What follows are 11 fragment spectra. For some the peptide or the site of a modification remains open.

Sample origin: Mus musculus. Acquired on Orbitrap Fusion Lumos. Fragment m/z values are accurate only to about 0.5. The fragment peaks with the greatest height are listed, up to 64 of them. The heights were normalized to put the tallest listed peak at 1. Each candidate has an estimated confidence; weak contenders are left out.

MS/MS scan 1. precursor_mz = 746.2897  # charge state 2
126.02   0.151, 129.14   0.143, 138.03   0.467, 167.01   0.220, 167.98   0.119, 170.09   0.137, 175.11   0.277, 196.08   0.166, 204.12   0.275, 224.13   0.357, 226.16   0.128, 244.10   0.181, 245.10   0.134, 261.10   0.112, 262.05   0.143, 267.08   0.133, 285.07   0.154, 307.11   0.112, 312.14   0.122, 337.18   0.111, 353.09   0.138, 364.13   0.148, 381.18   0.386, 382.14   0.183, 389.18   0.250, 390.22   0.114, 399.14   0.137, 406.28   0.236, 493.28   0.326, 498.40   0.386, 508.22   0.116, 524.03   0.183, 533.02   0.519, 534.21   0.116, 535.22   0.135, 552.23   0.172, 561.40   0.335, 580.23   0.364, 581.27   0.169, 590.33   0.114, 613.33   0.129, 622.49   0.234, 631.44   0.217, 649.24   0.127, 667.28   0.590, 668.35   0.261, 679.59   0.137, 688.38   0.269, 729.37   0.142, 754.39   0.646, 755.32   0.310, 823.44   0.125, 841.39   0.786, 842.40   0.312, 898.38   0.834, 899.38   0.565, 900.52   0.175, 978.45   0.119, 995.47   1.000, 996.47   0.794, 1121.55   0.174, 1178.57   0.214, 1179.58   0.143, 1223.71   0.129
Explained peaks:
* 175.11 = y1
* 262.05 = y2
* 406.28 = y4
* 493.28 = y5
* 580.23 = y6
* 667.28 = y7
* 754.39 = y8
* 841.39 = y9
* 898.38 = y10
* 995.47 = y11
* 498.40 = y11++
* 389.18 = y4-NH3
* 978.45 = y11-NH3
* 533.02 = y12-H3PO4++
* 1121.55 = y13-H3PO4
* 561.40 = y13-H3PO4++
* 1178.57 = y14-H3PO4
* 312.14 = b5-H2O
* 399.14 = b6-H3PO4
* 581.27 = y6 13C
* 668.35 = y7 13C
* 755.32 = y8 13C
* 842.40 = y9 13C
* 899.38 = y10 13C
* 996.47 = y11 13C
* 1179.58 = y14-H3PO4 13C
Candidate: GGTGGS(ph)PGSSSSSGSSR (probable); GGT(ph)GGSPGSSSSSGSSR (outside chance)
Modifications: phosphorylation on S6 | Elemental formula: C51H87N20O30P | Error: +0.9 ppm | Matched intensity: 60% | Species: Mus musculus | Observed mass: 1490.565 Da | Residues the ladder does not order: G1-S6, G14-S15

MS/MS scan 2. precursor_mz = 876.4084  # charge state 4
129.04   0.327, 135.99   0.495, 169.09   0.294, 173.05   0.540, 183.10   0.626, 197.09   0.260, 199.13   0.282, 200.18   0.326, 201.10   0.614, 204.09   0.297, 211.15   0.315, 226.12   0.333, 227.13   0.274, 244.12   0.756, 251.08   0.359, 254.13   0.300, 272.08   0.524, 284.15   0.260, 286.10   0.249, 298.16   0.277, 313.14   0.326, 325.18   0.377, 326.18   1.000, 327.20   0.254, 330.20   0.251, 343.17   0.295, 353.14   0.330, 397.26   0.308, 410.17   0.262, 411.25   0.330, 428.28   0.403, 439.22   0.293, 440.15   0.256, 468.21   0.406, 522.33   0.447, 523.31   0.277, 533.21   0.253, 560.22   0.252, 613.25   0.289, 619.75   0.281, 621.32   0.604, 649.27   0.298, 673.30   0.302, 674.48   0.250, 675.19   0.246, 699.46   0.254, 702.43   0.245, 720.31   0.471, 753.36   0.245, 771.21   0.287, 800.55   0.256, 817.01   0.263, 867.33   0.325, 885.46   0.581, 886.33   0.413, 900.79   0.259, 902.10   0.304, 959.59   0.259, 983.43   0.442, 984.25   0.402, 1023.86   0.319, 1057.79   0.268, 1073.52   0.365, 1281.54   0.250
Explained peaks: nothing assigned
Candidate: not identified
Observed mass: 3501.604 Da

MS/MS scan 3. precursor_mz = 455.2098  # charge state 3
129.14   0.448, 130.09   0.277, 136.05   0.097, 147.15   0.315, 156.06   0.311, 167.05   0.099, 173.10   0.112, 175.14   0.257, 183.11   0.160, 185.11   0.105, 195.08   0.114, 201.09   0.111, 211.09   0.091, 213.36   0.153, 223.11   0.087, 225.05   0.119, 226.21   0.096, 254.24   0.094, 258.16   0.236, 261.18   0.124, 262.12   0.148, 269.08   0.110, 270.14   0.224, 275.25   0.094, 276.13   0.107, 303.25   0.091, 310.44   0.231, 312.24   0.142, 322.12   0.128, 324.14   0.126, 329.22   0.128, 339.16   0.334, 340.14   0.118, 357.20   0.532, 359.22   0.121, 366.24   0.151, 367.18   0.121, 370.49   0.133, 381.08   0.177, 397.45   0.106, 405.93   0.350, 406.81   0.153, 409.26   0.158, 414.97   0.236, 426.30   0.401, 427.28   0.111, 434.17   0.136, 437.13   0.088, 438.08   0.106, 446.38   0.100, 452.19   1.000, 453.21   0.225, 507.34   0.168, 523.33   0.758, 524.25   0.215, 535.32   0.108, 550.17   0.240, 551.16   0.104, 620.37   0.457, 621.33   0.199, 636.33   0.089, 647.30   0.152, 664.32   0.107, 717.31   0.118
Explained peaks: nothing assigned
Candidate: no reliable match
Observed mass: 1362.608 Da

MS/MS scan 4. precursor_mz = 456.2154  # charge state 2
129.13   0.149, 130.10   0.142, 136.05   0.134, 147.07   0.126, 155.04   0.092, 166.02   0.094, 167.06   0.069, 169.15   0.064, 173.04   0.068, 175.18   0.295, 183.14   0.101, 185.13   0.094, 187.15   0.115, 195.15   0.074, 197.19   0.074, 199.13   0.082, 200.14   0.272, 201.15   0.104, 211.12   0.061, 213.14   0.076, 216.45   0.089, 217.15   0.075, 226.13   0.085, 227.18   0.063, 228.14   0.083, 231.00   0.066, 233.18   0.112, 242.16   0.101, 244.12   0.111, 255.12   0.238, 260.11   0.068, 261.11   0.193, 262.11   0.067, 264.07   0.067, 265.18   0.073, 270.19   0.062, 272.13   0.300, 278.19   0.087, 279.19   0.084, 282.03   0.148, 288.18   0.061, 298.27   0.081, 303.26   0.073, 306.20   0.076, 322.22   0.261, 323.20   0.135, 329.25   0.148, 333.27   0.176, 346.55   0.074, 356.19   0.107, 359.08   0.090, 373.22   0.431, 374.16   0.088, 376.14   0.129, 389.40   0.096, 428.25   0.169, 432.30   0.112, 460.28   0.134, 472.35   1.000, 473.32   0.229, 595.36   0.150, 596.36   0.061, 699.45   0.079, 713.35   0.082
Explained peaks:
* 175.18 = y1
* 272.13 = y2
* 265.18 = y5-H3PO4++
* 713.35 = y7-H3PO4
* 472.35 = b5 or y4-H3PO4
Candidate: VALGMS(ph)PR selected as M+1 (favoured)
Observed mass: 910.416 Da (M+1 peak)

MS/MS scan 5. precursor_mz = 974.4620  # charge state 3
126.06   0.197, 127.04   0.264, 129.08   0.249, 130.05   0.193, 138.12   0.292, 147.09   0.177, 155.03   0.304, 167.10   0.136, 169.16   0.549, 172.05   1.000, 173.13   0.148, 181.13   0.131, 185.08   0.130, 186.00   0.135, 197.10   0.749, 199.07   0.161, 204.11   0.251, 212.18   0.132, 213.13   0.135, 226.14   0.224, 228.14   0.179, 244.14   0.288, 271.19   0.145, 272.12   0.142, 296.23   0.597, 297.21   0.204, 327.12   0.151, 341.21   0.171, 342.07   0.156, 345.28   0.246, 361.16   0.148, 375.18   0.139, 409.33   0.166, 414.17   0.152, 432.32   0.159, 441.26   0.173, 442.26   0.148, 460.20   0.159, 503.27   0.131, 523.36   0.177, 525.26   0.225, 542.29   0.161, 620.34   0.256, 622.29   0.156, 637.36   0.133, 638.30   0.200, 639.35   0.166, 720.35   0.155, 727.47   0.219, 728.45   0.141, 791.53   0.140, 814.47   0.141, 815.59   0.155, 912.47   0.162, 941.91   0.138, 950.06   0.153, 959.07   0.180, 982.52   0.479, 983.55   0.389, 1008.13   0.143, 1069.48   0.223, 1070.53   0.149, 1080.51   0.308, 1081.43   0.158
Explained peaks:
* 147.09 = y1
* 345.28 = y3
* 912.47 = y8
* 1080.51 = y10
* 1008.13 = y18++
* 172.05 = b2
* 271.19 = b3
* 129.08 = y1-H2O
* 414.17 = y4-H3PO4
* 542.29 = y5-H3PO4
* 622.29 = y5-H2O
* 727.47 = y7-H3PO4
* 982.52 = y10-H3PO4
* 155.03 = b2-NH3
* 941.91 = prec-H3PO4+++
* 1081.43 = y10 13C
Candidate: GNVPVVLNNPYSENEQSPASGKQS(ph)PTK (probable); GNVPVVLNNPYSENEQSPAS(ph)GKQSPTK (outside chance)
Modifications: phosphorylation on S24 | Elemental formula: C121H194N35O47P | Error: +1.3 ppm | Matched intensity: 30% | Species: Mus musculus | Observed mass: 2920.364 Da | Residues the ladder does not order: G1-N2, P4-N9, P10-S17, P18-A19, S20-S24, P25-T26

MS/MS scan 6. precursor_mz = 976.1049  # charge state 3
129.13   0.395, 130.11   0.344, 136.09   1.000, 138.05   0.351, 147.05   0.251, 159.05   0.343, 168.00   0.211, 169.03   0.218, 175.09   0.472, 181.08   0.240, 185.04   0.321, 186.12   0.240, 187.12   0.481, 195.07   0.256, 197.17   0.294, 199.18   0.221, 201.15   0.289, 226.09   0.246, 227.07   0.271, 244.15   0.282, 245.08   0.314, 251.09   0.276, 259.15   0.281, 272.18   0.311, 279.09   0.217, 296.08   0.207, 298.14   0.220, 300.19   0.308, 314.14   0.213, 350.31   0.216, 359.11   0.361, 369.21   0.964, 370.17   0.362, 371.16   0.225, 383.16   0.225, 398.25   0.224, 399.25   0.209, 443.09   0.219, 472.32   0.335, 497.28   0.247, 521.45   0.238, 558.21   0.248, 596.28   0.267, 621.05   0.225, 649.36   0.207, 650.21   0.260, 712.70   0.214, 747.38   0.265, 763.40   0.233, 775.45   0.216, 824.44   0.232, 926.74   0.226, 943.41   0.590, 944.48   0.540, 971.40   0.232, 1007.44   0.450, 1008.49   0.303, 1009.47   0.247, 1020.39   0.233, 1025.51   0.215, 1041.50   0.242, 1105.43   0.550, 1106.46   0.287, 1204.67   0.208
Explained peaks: nothing assigned
Candidate: no peptide assigned
Observed mass: 2925.293 Da

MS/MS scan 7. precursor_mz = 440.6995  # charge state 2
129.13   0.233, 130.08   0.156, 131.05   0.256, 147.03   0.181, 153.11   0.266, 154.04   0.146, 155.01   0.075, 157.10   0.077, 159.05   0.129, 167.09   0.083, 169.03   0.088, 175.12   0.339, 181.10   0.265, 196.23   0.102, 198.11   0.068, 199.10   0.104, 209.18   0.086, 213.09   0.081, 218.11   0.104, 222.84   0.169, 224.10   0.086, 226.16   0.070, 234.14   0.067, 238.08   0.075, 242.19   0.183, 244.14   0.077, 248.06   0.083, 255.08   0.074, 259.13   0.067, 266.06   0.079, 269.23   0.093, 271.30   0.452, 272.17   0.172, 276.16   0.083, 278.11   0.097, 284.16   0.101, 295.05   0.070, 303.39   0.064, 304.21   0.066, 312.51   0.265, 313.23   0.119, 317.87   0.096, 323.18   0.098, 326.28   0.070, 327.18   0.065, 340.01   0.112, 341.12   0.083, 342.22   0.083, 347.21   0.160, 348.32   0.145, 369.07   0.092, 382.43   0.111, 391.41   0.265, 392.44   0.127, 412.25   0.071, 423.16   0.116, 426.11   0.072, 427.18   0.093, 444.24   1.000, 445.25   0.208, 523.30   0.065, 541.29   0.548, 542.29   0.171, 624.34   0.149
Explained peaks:
* 175.12 = y1
* 276.16 = y2
* 347.21 = y3
* 444.24 = y4
* 541.29 = y5
* 271.30 = y5++
* 159.05 = b2
* 340.01 = b3
* 157.10 = y1-H2O
* 259.13 = y2-NH3
* 427.18 = y4-NH3
* 523.30 = y5-H2O
* 624.34 = y6-H3PO4
* 242.19 = b3-H3PO4
* 131.05 = a2
* 445.25 = y4 13C
* 542.29 = y5 13C
Candidate: SAT(ph)PPATR (probable)
Modifications: phosphorylation on T3 | Elemental formula: C33H58N11O15P | Error: -0.8 ppm | Matched intensity: 43% | Species: Mus musculus | Observed mass: 879.384 Da | Residues the ladder does not order: S1-A2

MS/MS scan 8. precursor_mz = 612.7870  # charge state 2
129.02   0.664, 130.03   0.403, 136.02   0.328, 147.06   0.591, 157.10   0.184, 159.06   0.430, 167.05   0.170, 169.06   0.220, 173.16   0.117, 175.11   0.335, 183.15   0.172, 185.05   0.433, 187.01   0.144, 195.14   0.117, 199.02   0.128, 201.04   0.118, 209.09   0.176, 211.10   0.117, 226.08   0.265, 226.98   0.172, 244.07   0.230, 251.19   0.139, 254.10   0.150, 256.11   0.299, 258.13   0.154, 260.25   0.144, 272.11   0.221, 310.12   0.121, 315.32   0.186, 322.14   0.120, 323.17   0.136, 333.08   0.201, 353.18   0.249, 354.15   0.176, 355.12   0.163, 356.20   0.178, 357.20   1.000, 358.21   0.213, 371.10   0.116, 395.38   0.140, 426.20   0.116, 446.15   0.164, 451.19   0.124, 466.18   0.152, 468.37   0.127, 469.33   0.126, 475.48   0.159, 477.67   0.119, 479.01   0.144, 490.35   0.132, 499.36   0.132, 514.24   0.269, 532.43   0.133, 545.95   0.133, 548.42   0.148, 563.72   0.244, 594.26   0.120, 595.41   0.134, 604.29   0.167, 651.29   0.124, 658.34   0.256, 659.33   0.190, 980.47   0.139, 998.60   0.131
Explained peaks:
* 147.06 = y1
* 333.08 = y2
* 446.15 = y3
* 658.34 = y5
* 226.08 = b2
* 129.02 = y1-H2O
* 209.09 = b2-NH3
* 980.47 = b9-H3PO4
* 563.72 = prec-H3PO4++
* 159.06 = imm W
Candidate: KPSSS(ph)PDLWK (uncertain); KPSS(ph)SPDLWK (outside chance); KPS(ph)SSPDLWK (outside chance)
Species: Mus musculus | Observed mass: 1223.559 Da

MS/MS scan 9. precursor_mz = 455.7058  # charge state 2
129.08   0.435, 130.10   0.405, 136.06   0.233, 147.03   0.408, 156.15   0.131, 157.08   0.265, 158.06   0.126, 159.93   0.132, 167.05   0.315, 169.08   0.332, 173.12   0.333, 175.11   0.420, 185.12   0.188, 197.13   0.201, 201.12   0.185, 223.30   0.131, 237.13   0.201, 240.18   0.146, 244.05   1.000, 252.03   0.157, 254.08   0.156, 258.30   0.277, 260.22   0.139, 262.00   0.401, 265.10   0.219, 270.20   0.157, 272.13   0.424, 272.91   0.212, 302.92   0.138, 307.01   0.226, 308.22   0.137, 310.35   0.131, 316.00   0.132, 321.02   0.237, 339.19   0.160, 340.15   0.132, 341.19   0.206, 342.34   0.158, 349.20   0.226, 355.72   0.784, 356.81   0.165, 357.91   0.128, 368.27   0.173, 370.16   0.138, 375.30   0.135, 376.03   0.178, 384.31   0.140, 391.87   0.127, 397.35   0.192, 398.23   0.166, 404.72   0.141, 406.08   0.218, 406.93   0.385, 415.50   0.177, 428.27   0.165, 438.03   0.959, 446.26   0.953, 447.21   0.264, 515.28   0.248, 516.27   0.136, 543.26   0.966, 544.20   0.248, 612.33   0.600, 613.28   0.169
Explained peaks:
* 175.11 = y1
* 262.00 = y2
* 349.20 = y3
* 446.26 = y4
* 355.72 = y6++
* 201.12 = b2
* 157.08 = y1-H2O
* 515.28 = y5-H3PO4
* 612.33 = y6-H3PO4
* 173.12 = a2
* 270.20 = a3
* 406.93 = prec-H3PO4++
Candidate: LSPS(ph)PSSR (probable)
Modifications: phosphorylation on S4 | Elemental formula: C34H60N11O16P | Error: +1.5 ppm | Matched intensity: 28% | Observed mass: 909.397 Da | Residues the ladder does not order: L1-S2, P3-S4

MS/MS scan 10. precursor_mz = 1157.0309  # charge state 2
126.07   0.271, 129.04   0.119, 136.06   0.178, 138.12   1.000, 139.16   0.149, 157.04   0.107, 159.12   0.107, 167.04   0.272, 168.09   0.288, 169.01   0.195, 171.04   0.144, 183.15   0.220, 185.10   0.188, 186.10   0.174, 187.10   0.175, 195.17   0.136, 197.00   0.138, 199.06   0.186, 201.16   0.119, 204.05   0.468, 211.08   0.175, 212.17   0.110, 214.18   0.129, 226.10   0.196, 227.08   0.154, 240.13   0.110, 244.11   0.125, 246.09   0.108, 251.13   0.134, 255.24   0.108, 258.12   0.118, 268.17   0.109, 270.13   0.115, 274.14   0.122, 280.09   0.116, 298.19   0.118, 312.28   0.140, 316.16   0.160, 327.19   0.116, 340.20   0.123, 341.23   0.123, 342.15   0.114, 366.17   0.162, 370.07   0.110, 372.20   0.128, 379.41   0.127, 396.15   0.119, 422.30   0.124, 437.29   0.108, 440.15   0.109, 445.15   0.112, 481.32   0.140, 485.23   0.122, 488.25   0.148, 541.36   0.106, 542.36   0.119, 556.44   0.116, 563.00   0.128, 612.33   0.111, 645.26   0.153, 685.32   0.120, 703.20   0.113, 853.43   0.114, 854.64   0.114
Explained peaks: nothing assigned
Candidate: not identified
Observed mass: 2312.047 Da

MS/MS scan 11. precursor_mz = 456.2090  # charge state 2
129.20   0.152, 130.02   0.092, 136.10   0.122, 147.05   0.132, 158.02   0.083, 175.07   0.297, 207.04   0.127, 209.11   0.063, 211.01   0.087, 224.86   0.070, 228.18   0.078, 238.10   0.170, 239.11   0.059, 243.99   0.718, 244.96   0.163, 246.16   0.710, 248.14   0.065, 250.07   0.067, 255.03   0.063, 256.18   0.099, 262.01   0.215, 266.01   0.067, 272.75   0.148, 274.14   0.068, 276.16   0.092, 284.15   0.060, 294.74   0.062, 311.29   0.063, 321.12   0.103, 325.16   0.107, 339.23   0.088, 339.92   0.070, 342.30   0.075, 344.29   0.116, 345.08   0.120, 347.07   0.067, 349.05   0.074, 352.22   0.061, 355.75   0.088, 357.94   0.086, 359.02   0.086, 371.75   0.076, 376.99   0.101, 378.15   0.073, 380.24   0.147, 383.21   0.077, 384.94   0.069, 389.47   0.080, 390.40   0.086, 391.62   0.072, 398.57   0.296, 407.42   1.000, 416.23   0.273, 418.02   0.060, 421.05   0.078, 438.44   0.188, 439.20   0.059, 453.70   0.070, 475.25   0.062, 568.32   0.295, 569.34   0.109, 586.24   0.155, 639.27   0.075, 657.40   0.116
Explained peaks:
* 175.07 = y1
* 246.16 = y2
* 129.20 = b2
* 586.24 = y5-H3PO4
* 568.32 = b6-H3PO4
* 639.27 = b7-H3PO4
* 407.42 = prec-H3PO4++
* 569.34 = b6-H3PO4 13C
Candidate: AGVS(ph)RDAR (secure)
Modifications: phosphorylation on S4 | Elemental formula: C32H59N14O15P | Error: +1.4 ppm | Matched intensity: 31% | Observed mass: 910.403 Da | Residues the ladder does not order: A1-G2, V3-D6